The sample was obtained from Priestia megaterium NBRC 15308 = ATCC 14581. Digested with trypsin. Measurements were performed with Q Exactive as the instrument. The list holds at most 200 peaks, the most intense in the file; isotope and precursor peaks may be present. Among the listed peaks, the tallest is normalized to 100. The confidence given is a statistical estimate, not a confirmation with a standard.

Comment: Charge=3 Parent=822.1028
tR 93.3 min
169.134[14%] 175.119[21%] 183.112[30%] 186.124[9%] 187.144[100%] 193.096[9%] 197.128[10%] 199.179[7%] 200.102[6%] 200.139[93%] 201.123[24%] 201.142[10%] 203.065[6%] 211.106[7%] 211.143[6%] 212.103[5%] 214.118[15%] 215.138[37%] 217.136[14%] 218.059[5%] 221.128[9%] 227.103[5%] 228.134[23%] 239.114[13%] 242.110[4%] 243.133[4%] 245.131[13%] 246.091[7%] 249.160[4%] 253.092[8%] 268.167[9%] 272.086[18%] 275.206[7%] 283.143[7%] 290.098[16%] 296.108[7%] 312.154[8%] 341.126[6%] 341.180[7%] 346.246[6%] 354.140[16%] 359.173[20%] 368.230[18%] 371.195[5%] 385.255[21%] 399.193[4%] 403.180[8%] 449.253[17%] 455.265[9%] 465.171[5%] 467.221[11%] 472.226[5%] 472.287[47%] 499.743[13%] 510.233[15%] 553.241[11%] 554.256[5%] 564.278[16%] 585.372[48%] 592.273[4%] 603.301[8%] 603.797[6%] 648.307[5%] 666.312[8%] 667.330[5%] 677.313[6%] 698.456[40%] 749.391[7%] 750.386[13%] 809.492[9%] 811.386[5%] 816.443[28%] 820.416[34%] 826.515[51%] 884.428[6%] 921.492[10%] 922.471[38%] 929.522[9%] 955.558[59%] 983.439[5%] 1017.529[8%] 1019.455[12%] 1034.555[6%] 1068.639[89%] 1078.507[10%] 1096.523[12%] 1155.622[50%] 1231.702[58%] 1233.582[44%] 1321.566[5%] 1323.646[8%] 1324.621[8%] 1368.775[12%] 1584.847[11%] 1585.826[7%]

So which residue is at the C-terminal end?
Arginine [R].

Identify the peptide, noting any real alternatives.
TIAQTHDLSEHYLEQLISPLR
Conf.: 0.99
Next best: none found

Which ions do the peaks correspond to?
175.119 y1 | 183.112 int(LS-H2O) | 187.144 a2 | 197.128 b2-H2O | 200.102 int(AQ) | 201.123 int(LS) | 211.143 int(PL) | 215.138 b2 | 228.134 y4-NH3(2+) | 239.114 int(TH) | 243.133 int(LE) | 253.092 int(HD) | 268.167 b3-H2O | 354.140 int(THD) | 368.230 y3-NH3 | 371.195 int(LEQ) | 385.255 y3 | 455.265 y4-NH3 | 467.221 int(THDL) | 472.287 y4 | 585.372 y5 | 698.456 y6 | 809.492 y7-NH3 | 826.515 y7 | 955.558 y8 | 1068.639 y9 | 1078.507 b10-H2O | 1096.523 b10 | 1231.702 y10 | 1233.582 b11 | 1584.847 y13

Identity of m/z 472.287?
Ion y4 is the peak at m/z 472.287: the last 4 residues (SPLR), charge 1+.

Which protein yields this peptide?
HTH-type transcriptional regulator CymR (cymR, A0A0B6AUM8), residues 30 to 50.

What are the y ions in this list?
y1, y3, y4, y5, y6, y7, y8, y9, y10 and y13.